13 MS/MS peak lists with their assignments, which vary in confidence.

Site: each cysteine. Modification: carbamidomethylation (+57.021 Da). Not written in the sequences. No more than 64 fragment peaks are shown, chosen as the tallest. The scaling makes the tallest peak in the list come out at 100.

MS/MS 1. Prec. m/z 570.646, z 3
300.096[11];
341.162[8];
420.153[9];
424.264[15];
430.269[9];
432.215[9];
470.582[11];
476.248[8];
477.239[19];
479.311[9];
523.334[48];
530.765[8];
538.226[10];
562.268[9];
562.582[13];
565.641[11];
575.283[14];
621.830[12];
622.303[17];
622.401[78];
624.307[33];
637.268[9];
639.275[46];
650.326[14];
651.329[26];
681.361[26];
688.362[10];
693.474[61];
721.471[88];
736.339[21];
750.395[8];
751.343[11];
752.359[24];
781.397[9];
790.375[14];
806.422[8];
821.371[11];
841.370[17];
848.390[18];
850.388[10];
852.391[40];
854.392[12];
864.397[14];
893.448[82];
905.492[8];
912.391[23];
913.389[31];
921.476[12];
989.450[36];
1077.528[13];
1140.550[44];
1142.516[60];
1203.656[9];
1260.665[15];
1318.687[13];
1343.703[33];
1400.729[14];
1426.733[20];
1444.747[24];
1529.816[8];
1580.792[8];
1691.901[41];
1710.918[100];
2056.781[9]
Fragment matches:
622.303 → y6
751.343 → y7
852.391 → y8
989.450 → y9
424.264 → b4
523.334 → b5
622.401 → b6
721.471 → b7
1260.665 → b12
681.361 → b13++
621.830 → b12-H2O++
1343.703 → b13-H2O
1444.747 → b14-H2O
693.474 → a7
Likeliest peptide: RPGLVVVHTEDGTTTK, probability 99%

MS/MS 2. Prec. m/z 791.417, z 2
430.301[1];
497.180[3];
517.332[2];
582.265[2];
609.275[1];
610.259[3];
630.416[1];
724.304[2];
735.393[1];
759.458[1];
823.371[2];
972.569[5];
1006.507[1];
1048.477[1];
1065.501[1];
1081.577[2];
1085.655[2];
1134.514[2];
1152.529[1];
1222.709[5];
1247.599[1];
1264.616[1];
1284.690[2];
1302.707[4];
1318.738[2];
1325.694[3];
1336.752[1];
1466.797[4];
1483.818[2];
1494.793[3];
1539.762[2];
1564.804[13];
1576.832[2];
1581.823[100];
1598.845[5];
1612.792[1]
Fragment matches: no assignments
Likeliest peptide: unidentified

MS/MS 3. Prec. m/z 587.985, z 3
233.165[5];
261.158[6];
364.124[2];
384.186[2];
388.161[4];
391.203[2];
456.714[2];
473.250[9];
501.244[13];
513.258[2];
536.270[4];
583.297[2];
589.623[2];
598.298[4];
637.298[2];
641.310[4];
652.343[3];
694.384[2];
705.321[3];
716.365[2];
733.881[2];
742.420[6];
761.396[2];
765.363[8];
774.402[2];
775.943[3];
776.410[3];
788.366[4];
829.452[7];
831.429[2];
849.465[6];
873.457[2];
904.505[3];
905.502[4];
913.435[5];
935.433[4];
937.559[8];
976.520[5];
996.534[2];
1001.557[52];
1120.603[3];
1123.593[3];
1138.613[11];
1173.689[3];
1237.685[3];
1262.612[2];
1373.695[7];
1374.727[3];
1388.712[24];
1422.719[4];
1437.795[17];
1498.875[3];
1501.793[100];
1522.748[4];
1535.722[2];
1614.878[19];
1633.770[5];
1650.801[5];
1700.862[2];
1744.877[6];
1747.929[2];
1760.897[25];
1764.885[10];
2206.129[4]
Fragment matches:
391.203 → y3
904.505 → y7
1001.557 → y8
1138.613 → y9
1388.712 → y11
1501.793 → y12
1614.878 → y13
261.158 → b2
761.396 → b6
937.559 → y8-CH4SO
1237.685 → y10-CH4SO
1437.795 → y12-CH4SO
233.165 → a2
388.161 → internal SYH
501.244 → internal LSYH
Likeliest peptide: FILSYHPPIFRPM[+15.9949]K, probability 99%

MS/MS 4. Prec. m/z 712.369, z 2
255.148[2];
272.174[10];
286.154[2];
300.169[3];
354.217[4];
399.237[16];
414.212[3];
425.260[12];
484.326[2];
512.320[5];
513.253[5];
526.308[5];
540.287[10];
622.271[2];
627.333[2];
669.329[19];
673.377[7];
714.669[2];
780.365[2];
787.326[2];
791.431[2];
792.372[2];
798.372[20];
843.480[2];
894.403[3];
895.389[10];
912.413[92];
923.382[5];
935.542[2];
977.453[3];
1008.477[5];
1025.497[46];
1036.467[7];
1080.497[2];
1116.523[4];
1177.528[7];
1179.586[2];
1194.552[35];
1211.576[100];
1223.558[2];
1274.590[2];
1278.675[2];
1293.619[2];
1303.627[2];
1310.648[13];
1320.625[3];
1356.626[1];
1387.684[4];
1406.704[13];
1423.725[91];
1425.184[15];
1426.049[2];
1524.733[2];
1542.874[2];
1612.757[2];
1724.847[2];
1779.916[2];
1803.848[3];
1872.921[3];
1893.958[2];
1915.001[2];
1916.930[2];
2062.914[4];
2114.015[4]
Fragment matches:
425.260 → y3
540.287 → y4
669.329 → y5
798.372 → y6
912.413 → y7
1025.497 → y8
513.253 → y8++
1211.576 → y9
1310.648 → y10
399.237 → b3
512.320 → b4
780.365 → y6-H2O
894.403 → y7-H2O
895.389 → y7-NH3
1008.477 → y8-NH3
1194.552 → y9-NH3
1293.619 → y10-NH3
484.326 → a4
1423.725 → precursor
272.174 → internal WI-CO
286.154 → internal VW
300.169 → internal WI
414.212 → internal WIN
Likeliest peptide: LVWINEEDHLR, probability 99%

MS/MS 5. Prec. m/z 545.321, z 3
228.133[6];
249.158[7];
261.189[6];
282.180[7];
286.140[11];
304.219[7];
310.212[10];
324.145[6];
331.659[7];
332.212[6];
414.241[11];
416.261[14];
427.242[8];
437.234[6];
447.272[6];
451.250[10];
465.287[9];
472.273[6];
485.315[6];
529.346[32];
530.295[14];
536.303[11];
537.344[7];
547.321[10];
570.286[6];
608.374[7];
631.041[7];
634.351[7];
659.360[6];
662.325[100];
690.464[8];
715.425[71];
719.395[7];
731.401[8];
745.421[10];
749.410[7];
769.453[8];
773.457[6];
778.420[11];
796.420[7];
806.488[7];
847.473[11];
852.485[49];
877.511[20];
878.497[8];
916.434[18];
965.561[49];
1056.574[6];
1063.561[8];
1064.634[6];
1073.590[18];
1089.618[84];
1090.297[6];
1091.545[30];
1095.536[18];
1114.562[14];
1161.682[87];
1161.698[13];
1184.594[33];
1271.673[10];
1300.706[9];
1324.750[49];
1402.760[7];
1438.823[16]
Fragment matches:
416.261 → y3
529.346 → y4
715.425 → y5
852.485 → y6
965.561 → y7
1064.634 → y8
1161.682 → y9
1324.750 → y10
310.212 → b3
447.272 → internal PVLH
Likeliest peptide: PVIYPVLHWLLQR, probability 99%

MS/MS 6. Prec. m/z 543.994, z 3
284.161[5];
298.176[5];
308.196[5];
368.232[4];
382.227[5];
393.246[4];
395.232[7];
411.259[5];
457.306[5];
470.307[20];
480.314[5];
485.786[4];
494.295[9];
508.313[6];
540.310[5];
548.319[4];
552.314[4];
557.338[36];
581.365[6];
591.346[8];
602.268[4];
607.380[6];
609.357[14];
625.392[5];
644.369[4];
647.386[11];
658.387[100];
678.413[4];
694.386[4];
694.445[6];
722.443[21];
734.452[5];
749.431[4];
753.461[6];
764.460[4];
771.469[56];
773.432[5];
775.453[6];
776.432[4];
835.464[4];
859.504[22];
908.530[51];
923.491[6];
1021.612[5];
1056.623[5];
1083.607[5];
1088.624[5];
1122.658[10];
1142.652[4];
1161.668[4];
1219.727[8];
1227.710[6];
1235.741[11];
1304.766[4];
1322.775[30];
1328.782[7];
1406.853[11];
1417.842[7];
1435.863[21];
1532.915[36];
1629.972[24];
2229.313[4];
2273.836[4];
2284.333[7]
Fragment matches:
470.307 → y4
557.338 → y5
658.387 → y6
771.469 → y7
908.530 → y8
1021.612 → y9
1122.658 → y10
1235.741 → y11
1322.775 → y12
1435.863 → y13
1532.915 → y14
308.196 → b3
395.232 → b4
508.313 → b5
609.357 → b6
722.443 → b7
859.504 → b8
540.310 → y5-NH3
753.461 → y7-H2O
1304.766 → y12-H2O
1417.842 → y13-H2O
591.346 → b6-H2O
1142.652 → b11-H2O
480.314 → a5
581.365 → a6
694.445 → a7
1629.972 → precursor
284.161 → internal SPV
298.176 → internal PLS
411.259 → internal PLSL
625.392 → internal PLSLTI
Likeliest peptide: PPLSLTIHLTSPVVR, probability 99%

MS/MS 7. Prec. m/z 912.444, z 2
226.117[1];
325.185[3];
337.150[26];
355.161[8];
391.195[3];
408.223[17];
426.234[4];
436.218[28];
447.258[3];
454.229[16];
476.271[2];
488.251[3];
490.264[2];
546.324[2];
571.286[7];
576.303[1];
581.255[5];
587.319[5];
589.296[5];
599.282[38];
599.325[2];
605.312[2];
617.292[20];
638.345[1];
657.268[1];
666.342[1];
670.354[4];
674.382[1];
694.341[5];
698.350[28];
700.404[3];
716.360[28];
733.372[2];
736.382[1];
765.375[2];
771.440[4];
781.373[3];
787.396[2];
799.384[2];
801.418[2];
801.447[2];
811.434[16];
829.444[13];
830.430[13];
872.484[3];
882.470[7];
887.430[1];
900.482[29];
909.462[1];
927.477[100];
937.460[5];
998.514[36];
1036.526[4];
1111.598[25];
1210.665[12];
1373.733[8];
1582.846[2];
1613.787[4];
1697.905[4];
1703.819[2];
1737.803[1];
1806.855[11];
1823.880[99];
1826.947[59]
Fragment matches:
599.325 → y5
736.382 → y6
937.460 → y8
1036.526 → y9
887.430 → b8
657.268 → b6-H2O
1823.880 → precursor
Likeliest peptide: PNTCTTLVSNHSLSHR, probability 60% / other, probability 40%

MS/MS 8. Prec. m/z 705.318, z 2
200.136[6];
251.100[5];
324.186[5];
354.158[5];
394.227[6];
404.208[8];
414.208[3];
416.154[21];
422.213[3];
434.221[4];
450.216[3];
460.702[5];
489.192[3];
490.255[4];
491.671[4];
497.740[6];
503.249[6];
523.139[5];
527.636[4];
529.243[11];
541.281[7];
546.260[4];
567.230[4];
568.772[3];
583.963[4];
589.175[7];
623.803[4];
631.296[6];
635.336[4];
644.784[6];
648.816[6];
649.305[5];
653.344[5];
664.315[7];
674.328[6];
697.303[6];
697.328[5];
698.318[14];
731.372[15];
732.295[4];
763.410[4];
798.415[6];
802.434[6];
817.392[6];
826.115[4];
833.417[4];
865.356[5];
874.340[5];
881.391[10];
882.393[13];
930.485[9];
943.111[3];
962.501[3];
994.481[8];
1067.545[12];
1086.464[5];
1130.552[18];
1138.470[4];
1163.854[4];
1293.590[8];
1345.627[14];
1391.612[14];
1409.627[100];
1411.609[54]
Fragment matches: no assignments
Likeliest peptide: no confident match

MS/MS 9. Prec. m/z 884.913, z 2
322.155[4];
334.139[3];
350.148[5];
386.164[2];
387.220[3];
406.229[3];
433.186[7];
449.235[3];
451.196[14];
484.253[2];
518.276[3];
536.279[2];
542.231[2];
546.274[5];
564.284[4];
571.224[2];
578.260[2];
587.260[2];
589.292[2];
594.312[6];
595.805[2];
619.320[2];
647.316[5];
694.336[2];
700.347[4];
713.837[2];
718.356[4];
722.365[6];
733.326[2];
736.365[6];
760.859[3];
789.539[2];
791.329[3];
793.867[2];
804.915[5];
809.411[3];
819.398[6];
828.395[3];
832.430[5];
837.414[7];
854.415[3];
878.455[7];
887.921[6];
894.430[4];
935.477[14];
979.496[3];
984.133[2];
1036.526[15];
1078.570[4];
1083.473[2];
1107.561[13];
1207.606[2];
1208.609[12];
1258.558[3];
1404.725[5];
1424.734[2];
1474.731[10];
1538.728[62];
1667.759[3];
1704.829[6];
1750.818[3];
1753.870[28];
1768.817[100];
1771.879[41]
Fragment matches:
832.430 → y7
979.496 → y8
1078.570 → y9
1207.606 → y10
1538.728 → y13
1667.759 → y14
1474.731 → y13-CH4SO
760.859 → y13-H2O++
1768.817 → precursor
Likeliest peptide: TEPSM[+15.9949]EVFSYHQGLK, probability 75% / other, probability 25%

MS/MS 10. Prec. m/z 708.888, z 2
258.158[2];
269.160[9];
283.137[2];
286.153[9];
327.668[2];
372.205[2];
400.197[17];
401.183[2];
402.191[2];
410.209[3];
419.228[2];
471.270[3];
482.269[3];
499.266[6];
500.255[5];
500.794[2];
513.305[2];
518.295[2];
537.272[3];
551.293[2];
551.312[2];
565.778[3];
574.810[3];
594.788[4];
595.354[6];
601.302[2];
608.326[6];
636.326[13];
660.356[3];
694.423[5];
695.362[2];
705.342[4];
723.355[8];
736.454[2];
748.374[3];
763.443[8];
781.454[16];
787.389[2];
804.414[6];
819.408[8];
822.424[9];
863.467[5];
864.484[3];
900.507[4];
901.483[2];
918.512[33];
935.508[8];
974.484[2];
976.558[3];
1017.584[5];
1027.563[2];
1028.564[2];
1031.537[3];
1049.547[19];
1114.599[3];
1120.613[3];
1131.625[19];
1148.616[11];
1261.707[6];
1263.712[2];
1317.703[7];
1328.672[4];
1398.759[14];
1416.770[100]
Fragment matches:
269.160 → y2
482.269 → y4
595.354 → y5
694.423 → y6
781.454 → y7
918.512 → y8
1017.584 → y9
1131.625 → y10
1317.703 → y11
286.153 → b2
400.197 → b3
499.266 → b4
636.326 → b5
723.355 → b6
822.424 → b7
935.508 → b8
1049.547 → b9
1148.616 → b10
574.810 → b10++
1261.707 → b11
763.443 → y7-H2O
900.507 → y8-H2O
901.483 → y8-NH3
1114.599 → y10-NH3
705.342 → b6-H2O
804.414 → b7-H2O
1031.537 → b9-H2O
258.158 → a2
372.205 → a3
471.270 → a4
608.326 → a5
695.362 → a6
1416.770 → precursor
Likeliest peptide: VWNVHSVLNVLH, probability 99%

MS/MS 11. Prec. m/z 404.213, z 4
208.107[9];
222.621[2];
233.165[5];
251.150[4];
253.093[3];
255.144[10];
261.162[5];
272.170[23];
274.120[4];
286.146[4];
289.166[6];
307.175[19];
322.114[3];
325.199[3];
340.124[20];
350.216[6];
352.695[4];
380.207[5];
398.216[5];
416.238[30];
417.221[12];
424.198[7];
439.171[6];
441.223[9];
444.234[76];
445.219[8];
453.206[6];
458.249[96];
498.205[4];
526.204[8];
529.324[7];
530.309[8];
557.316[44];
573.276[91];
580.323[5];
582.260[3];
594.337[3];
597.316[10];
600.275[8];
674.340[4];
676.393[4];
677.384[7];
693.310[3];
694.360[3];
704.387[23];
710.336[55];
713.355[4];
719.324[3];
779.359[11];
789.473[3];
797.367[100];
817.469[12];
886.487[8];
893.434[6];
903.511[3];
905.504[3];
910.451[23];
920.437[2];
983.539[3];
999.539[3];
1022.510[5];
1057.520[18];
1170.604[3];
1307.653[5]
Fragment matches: no assignments
Likeliest peptide: not identified

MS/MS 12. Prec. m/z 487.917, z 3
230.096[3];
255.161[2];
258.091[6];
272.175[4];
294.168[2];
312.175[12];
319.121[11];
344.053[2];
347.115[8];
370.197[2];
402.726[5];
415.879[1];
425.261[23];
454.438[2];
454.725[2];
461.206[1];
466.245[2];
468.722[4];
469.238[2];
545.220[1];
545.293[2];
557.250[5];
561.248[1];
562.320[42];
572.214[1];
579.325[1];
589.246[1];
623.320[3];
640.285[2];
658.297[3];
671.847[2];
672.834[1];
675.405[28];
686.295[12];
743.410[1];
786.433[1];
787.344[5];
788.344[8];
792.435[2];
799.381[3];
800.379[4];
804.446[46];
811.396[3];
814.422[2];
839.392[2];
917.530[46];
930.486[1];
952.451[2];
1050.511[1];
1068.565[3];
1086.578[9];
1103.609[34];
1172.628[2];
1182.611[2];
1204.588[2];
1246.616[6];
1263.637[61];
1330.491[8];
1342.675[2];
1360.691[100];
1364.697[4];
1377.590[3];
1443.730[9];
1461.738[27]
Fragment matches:
312.175 → y2
425.261 → y3
562.320 → y4
675.405 → y5
804.446 → y6
402.726 → y6++
917.530 → y7
1103.609 → y8
1263.637 → y9
1360.691 → y10
545.220 → b4
658.297 → b5
787.344 → b6
294.168 → y2-H2O
545.293 → y4-NH3
786.433 → y6-H2O
1086.578 → y8-NH3
1246.616 → y9-NH3
623.320 → y9-H2O++
1342.675 → y10-H2O
671.847 → y10-H2O++
640.285 → b5-H2O
1461.738 → precursor
230.096 → internal PC-CO
258.091 → internal PC
319.121 → internal CW-CO
347.115 → internal CW
557.250 → internal PCWI
589.246 → internal CWIE
686.295 → internal PCWIE
799.381 → internal PCWIEI
Likeliest peptide: TPCWIEIHLHR, probability 99%

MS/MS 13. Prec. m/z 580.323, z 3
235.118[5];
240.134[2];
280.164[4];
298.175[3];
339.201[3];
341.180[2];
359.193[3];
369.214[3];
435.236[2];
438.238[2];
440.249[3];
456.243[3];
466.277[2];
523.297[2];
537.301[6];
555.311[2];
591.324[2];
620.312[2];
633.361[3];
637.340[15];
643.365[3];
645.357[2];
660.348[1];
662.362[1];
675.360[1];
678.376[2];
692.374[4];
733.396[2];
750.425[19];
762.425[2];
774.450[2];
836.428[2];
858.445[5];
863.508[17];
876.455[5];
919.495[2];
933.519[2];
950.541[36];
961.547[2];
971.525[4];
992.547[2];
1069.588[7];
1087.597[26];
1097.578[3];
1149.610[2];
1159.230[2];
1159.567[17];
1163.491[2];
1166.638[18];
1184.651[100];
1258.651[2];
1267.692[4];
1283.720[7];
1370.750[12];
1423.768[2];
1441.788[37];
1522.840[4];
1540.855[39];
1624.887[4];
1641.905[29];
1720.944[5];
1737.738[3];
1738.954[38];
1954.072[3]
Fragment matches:
466.277 → y3
523.297 → y4
637.340 → y5
750.425 → y6
863.508 → y7
950.541 → y8
1087.597 → y9
1184.651 → y10
1283.720 → y11
1370.750 → y12
1441.788 → y13
1540.855 → y14
1641.905 → y15
298.175 → b3
369.214 → b4
456.243 → b5
555.311 → b6
876.455 → b9
620.312 → y5-NH3
733.396 → y6-NH3
933.519 → y8-NH3
1069.588 → y9-H2O
1166.638 → y10-H2O
633.361 → y11-H2O++
1423.768 → y13-H2O
1522.840 → y14-H2O
762.425 → y14-NH3++
1624.887 → y15-NH3
280.164 → b3-H2O
438.238 → b5-H2O
537.301 → b6-H2O
858.445 → b9-H2O
971.525 → b10-H2O
1738.954 → precursor
235.118 → internal PH
359.193 → internal TVAS
435.236 → internal PHSI
662.362 → internal PHSIIN
Likeliest peptide: PTVASVPHSIINGYKR, probability 99%

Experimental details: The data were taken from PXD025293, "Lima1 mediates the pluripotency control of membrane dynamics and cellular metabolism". The origin of the sample is Mus musculus. The study examines the role of Lima1 in mouse embryos and pluripotent stem cells, including its control by the naive pluripotency circuit and its function in membrane blebbing and mitochondrial energetics. This proteomics dataset identifies potential Lima1 interactors by proximity-dependent biotinylation followed by enrichment of biotinylated peptides. Digestion of the proteins employed trypsin. The data come from timsTOF Pro. Note that fragments of known charge are reported as if singly charged.